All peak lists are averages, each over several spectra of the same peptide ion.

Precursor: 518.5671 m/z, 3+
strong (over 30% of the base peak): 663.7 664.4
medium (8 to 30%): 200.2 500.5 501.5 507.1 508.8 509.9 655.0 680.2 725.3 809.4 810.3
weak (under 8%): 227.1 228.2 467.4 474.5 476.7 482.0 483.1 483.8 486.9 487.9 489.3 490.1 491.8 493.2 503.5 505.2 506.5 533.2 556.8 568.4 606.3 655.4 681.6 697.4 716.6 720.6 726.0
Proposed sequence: NIDVHDYETYER, probability 0.99
Formula: C67H96N18O25
Theoretical neutral mass: 1552.6794 Da
Matched intensity: 38%
Source protein: Tyrosine-protein phosphatase CDC14 homolog (clp1, Q9P7H1)
Position in protein: 166-177
Species: Schizosaccharomyces pombe
Order not fixed by the main ion series: H5-Y7, Y10-R12
Peak labels: 467.4 -> y3; 568.4 -> y4; 697.4 -> y5; 556.8 -> y8^2; 606.3 -> y9^2; 663.7 -> y10^2; 720.6 -> y11^2; 680.2 -> y5-NH3; 655.0 -> y10-H2O^2; 200.2 -> a2

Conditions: Species sampled: Schizosaccharomyces pombe. The peptide ions were fragmented by CID. Low-resolution MS/MS; allow 0.5 m/z on fragment masses.